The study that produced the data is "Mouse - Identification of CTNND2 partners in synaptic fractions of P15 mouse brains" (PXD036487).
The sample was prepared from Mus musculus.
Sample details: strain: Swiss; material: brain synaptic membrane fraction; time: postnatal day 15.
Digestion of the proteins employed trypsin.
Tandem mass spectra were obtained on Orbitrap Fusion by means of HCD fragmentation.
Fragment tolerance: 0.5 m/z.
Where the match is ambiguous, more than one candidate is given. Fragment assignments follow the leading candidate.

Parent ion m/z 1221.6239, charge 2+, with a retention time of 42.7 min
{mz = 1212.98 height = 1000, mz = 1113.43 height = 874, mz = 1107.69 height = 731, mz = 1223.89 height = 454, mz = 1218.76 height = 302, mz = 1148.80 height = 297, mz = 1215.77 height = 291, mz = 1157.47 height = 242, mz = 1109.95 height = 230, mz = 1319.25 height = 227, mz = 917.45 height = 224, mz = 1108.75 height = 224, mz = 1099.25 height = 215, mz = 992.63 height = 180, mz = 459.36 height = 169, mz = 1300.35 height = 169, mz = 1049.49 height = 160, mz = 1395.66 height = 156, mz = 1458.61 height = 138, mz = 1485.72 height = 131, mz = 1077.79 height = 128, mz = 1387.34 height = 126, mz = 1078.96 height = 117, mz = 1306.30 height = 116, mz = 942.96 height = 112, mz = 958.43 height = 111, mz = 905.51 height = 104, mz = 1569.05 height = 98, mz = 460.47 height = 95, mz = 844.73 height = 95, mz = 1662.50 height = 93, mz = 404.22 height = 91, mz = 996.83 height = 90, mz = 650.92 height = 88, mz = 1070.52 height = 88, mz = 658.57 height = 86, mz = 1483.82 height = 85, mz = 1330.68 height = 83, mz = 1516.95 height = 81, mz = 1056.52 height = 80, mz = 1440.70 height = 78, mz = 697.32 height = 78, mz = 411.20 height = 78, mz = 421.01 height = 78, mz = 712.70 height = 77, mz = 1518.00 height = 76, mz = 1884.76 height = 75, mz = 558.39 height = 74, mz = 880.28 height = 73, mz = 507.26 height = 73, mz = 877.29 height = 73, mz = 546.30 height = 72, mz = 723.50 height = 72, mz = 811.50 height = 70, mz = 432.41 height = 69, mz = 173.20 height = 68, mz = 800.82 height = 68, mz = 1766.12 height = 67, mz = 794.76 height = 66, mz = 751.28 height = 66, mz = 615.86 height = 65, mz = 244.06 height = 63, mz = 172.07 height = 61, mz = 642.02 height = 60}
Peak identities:
459.36	y4
558.39	y5 +V
794.76	y7 +HV
1215.77	y10 +EEY
173.20	b2 +TA
1485.72	b13
1884.76	b16 +YHV
942.96	b16++
992.63	b17++ +V
1113.43	b19++ +IQ
1148.80	b20++ +A
1212.98	prec-H2O++
Candidate peptides:
1. TALPNMDREAKEEYHVVIQAK - 0.99
Bond coverage: 8 of 20
Residues whose order the peaks leave open: T1-A2, L3-K11, H15-V16, I18-Q19